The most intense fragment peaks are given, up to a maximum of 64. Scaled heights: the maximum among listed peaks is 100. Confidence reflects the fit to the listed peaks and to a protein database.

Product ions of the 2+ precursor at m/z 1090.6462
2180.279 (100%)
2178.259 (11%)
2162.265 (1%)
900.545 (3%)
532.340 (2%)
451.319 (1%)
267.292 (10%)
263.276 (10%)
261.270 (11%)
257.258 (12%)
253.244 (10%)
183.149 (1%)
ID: (tmtpro)-NLPTGIPIVYELDK(tmtpro)
Estimated confidence: about even, 60%
Fragment assignments:
ion	m/z
y1	451.319
b2	532.340
b6	900.545
prec	2180.279

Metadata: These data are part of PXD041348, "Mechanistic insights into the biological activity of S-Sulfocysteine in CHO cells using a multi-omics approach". Sample: Cricetulus griseus. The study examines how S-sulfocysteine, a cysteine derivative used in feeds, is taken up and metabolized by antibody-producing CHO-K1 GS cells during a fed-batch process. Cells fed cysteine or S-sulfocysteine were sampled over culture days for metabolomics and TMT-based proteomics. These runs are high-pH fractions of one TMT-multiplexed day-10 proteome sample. Conditions of this sample: run type: fraction series; strain: CHO-K1 GS; material: cells; extract: tryptic peptides, high pH reversed-phase fraction; fraction: fraction 3. Digestion enzyme: trypsin. The instrument used was timsTOF Pro.